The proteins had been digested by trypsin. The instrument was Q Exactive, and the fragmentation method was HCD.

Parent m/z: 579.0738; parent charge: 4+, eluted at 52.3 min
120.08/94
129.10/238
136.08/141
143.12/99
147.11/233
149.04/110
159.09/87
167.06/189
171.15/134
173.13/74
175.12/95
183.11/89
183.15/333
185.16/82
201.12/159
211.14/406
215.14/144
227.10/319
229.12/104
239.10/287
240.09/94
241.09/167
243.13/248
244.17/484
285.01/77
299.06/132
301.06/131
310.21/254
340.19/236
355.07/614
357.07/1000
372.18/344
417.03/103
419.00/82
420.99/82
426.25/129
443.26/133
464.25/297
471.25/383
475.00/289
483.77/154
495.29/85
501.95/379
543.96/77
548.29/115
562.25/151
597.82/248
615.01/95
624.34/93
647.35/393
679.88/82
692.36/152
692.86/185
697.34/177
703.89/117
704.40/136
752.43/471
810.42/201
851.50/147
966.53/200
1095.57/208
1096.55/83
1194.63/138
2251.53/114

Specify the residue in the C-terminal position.
Lysine, written K.

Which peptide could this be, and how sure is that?
IEEVPELPLVVEDKVEGYKK (prob. 99%)

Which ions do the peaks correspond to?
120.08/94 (n/a)
129.10/238 (y(1)-H2O)
136.08/141 (imm. Y)
143.12/99 (n/a)
147.11/233 (y(1))
149.04/110 (n/a)
159.09/87 (n/a)
167.06/189 (n/a)
171.15/134 (n/a)
173.13/74 (n/a)
175.12/95 (n/a)
183.11/89 (n/a)
183.15/333 (n/a)
185.16/82 (n/a)
201.12/159 (n/a)
211.14/406 (n/a)
215.14/144 (a(2))
227.10/319 (n/a)
229.12/104 (n/a)
239.10/287 (n/a)
240.09/94 (n/a)
241.09/167 (n/a)
243.13/248 (b(2))
244.17/484 (n/a)
285.01/77 (n/a)
299.06/132 (n/a)
301.06/131 (n/a)
310.21/254 (int(PLV))
340.19/236 (int(PEL))
355.07/614 (n/a)
357.07/1000 (n/a)
372.18/344 (b(3))
417.03/103 (n/a)
419.00/82 (n/a)
420.99/82 (n/a)
426.25/129 (y(7) 2+)
443.26/133 (n/a)
464.25/297 (n/a)
471.25/383 (b(4))
475.00/289 (n/a)
483.77/154 (y(8) 2+)
495.29/85 (y(4))
501.95/379 (y(13) 3+)
543.96/77 (n/a)
548.29/115 (y(9) 2+)
562.25/151 (n/a)
597.82/248 (y(10) 2+)
615.01/95 (y(16) 3+)
624.34/93 (y(5))
647.35/393 (y(11) 2+)
679.88/82 (n/a)
692.36/152 (n/a)
692.86/185 (n/a)
697.34/177 (b(6))
703.89/117 (y(12) 2+)
704.40/136 (y(12) 2+ M+1)
752.43/471 (y(13) 2+)
810.42/201 (b(7))
851.50/147 (y(7))
966.53/200 (y(8))
1095.57/208 (y(9))
1096.55/83 (n/a)
1194.63/138 (y(10))
2251.53/114 (n/a)

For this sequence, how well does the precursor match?
Using the theoretical m/z of 579.0702, one obtains an error of +6.3 ppm.

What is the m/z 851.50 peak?
The ion at m/z 851.50 is y(7), corresponding to the last 7 residues (KVEGYKK), charge 1+.

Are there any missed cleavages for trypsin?
2, on the C-terminal side of K14 and K19.

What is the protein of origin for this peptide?
Large ribosomal subunit protein uL4 (RPL4, P36578), residues 144 to 163.